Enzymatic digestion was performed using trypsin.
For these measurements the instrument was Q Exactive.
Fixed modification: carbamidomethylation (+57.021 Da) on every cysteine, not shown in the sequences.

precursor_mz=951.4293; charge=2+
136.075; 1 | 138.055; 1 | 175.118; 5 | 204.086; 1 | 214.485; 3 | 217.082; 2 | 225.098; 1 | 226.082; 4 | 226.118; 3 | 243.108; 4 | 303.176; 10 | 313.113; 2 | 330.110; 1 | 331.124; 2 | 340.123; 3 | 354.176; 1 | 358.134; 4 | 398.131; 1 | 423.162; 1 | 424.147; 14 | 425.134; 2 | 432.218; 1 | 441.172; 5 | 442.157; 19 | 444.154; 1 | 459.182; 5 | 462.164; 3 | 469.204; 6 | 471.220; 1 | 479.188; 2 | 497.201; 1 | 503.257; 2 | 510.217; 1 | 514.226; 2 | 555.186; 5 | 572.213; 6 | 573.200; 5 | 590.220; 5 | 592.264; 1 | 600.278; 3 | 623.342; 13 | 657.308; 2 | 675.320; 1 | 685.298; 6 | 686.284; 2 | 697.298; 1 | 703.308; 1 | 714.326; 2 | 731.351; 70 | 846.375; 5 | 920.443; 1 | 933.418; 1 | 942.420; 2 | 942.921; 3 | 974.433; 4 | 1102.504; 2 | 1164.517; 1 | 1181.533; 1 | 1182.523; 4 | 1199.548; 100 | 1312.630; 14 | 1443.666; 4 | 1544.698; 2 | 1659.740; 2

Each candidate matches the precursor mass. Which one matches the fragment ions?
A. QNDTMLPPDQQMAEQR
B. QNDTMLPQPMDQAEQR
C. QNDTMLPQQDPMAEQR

Chosen: C (QNDTMLPQQDPMAEQR).

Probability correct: 99%
Fragment ions:
y1	175.118
int. DT	217.082
b2-H2O	225.098
b2-NH3	226.082
int. PQ	226.118
b2	243.108
y2	303.176
int. NDT-H2O	313.113
int. NDT	331.124
b3-H2O	340.123
int. PQQ	354.176
b3	358.134
y3	432.218
b4-H2O	441.172
b4-NH3	442.157
b4	459.182
int. NDTM	462.164
int. PQQD	469.204
y4	503.257
b5-H2O	572.213
b5-NH3	573.200
b5	590.220
y10++	600.278
b6-H2O	685.298
b6-NH3	686.284
int. PQQDPM	697.298
b6	703.308
y6-NH3	714.326
y6	731.351
y7	846.375
precursor-H2O++	942.420
precursor-NH3++	942.921
y8	974.433
y9	1102.504
y10-H2O	1181.533
y10-NH3	1182.523
y10	1199.548
y11	1312.630
y12	1443.666
y13	1544.698
y14	1659.740